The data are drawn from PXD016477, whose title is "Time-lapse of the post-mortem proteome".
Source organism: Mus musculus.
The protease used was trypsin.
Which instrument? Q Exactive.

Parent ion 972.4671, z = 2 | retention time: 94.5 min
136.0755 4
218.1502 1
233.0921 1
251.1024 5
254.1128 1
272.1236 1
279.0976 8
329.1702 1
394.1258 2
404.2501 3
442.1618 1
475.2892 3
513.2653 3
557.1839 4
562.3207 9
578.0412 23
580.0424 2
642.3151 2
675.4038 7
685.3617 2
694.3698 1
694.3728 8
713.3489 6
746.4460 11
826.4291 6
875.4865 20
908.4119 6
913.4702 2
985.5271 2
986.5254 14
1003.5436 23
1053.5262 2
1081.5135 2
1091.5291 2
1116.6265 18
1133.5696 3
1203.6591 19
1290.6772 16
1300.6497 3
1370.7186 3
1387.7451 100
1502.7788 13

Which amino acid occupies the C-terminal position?
K, that is, lysine.

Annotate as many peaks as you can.
218.1502: y2, 404.2501: y4, 475.2892: y5, 562.3207: y6, 675.4038: y7, 746.4460: y8, 875.4865: y9, 1003.5436: y10, 1116.6265: y11, 1203.6591: y12, 1387.7451: y14, 694.3728: y14(2+), 1502.7788: y15, 279.0976: b2, 442.1618: b3, 557.1839: b4, 985.5271: y10-H2O, 986.5254: y10-NH3, 1370.7186: y14-NH3, 251.1024: a2, 254.1128: int. PSS-H2O, 272.1236: int. PSS, 394.1258: int. DYD, 513.2653: int. PSSLQ, 642.3151: int. PSSLQE, 136.0755: immonium Y

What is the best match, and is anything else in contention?
  YDYDPSSLQEALSASVAK | firm

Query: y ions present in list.
y2, y4, y5, y6, y7, y8, y9, y10, y11, y12, y14 and y15.